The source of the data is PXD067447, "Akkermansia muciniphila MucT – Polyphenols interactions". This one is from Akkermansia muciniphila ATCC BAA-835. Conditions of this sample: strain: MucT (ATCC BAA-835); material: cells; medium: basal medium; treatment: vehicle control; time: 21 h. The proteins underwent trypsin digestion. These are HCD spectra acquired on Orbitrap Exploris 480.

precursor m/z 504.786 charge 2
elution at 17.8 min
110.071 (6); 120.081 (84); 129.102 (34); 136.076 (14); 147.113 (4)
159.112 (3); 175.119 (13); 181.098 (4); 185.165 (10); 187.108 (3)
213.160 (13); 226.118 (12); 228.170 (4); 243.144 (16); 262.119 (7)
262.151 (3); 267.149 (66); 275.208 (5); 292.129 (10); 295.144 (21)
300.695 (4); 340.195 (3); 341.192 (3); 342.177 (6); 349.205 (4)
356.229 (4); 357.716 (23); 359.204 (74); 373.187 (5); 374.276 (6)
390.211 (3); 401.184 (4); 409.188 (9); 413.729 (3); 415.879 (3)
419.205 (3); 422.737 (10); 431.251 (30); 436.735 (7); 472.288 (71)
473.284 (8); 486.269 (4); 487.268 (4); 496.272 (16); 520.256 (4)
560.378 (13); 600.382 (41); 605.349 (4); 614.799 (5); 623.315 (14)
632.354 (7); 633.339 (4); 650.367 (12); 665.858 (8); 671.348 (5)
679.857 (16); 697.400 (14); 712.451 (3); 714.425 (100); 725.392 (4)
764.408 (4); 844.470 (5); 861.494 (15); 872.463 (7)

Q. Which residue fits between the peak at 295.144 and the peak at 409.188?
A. It works out to 114.044, which fits asparagine (N) (residue mass 114.043).

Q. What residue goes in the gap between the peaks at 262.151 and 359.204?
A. The step is 97.053; proline (P) has residue mass 97.053 and matches it.

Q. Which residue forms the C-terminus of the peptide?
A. Arginine, R.

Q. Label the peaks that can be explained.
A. F immonium 120.081; y1+ 175.119; internal-NK 243.144; internal-FN 262.119; y2+ 262.151; a2+ 267.149; b2+ 295.144; y5++ 300.695; y3-H2O+ 341.192; y3-NH3+ 342.177; y6-NH3++ 349.205; internal-NKL 356.229; y6++ 357.716; y3+ 359.204; internal-FNK 390.211; b3+ 409.188; y7-NH3++ 422.737; y7++ 431.251; y4+ 472.288; p-NH3++ 496.272; b4-NH3+ 520.256; y5+ 600.382; b5-H2O+ 632.354; b5-NH3+ 633.339; b5+ 650.367; y6-NH3+ 697.400; y6+ 714.425; y7-NH3+ 844.470; y7+ 861.494

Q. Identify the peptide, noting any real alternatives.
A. FFNKLPSR
Confidence: near certain
Other contenders: nothing close

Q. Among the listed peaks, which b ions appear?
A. b2, b3 and b5.

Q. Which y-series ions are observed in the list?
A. y1, y2, y3, y4, y5, y6 and y7.

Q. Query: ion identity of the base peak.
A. The peak at m/z 714.425 belongs to y6+, i.e. the last 6 residues (NKLPSR), charge 1+.